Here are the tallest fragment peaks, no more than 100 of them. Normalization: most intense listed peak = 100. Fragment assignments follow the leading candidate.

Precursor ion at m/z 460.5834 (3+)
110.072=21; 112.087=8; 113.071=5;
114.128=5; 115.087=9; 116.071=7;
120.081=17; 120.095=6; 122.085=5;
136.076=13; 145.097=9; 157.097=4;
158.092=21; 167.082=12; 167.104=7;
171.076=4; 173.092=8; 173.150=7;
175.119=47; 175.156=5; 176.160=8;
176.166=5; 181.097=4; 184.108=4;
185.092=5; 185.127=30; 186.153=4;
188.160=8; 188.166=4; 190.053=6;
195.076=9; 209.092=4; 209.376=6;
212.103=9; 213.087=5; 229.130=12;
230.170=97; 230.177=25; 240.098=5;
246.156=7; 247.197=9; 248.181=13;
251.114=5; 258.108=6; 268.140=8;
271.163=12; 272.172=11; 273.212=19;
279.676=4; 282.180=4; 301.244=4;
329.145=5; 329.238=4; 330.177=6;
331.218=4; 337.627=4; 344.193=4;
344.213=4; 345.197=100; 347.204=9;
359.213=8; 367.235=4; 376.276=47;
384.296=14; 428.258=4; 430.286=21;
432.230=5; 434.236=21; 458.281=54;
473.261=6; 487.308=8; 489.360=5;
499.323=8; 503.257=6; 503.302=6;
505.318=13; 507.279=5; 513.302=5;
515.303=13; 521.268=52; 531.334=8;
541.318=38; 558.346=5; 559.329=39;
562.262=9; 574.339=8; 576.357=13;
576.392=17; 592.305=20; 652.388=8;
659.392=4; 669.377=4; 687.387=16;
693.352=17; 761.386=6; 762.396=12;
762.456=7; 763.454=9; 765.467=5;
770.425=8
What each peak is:
y1	175.119
y2	246.156
y3	347.204
y4	434.236
y5	521.268
y6	592.305
y7	693.352
b1	345.197
b2	458.281
b3	559.329
b4	687.387
y1-NH3	158.092
y2-NH3	229.130
y3-NH3	330.177
y5-H2O	503.257
b3-H2O	541.318
b4-H2O	669.377
b5-H2O	770.425
a2	430.286
a3	531.334
a4	659.392
immonium R-NH3	112.087
cleaved tag	230.170
Proposed peptide: [+229.1629]-DLTQTASSTAR (confidence 0.99)
Modifications: a TMT 6/10/11-plex tag on the N-terminus; Chemical formula: C53[13C]4H99N16[15N]O22; Error: +2.1 ppm; Explained intensity: 48%; Organism: Homo sapiens; Precursor neutral mass: 1378.728 Da

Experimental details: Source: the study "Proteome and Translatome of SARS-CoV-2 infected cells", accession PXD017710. Biological source: Homo sapiens. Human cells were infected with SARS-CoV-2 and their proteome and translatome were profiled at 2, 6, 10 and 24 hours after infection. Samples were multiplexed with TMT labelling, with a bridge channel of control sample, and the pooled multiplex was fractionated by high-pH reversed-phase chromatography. Conditions of this sample: run type: fraction series; material: cells; fraction: 3. Enzymatic digestion was performed using trypsin. Run on Q Exactive HF, fragmented with HCD.